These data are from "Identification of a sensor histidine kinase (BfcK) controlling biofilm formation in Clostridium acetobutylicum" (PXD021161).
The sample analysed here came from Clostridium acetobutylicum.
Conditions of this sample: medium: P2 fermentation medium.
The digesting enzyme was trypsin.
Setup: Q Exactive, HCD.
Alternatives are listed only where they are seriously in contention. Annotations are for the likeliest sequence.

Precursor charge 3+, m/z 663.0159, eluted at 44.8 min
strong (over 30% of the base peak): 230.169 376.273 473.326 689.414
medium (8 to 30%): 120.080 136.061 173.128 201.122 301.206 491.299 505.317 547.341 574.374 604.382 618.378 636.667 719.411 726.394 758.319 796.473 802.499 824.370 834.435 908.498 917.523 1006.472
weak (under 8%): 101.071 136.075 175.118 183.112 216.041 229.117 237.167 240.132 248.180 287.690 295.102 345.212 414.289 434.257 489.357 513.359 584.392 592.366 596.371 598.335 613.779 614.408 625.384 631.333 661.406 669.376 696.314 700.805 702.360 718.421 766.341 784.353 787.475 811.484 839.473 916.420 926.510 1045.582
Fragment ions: y1 at 376.273, y2 at 473.326, y2(2+) at 237.167, y3 at 574.374, y3(2+) at 287.690, y4 at 661.406, y5 at 718.421, b2 at 434.257, b3 at 547.341, b4 at 618.378, b5 at 689.414, b6 at 802.499, b7 at 917.523, b8 at 1045.582, int. LD-28 at 201.122, int. LD at 229.117, imm Q at 101.071, imm F at 120.080, intact tag at 230.169
Sequence: (+229.16)-GFIAALDQS(+79.97)GGSTPK(+229.16)
ID confidence: 98%
Modified residues: a TMT 6/10/11-plex tag on the N-terminus, phosphorylation on S9 and a TMT 6/10/11-plex tag on K15 | Monoisotopic mass: 1986.0229 Da | Mass error: +1.5 ppm | Share of listed intensity explained: 54% | Species: Clostridium acetobutylicum | Precursor neutral mass: 1986.026 Da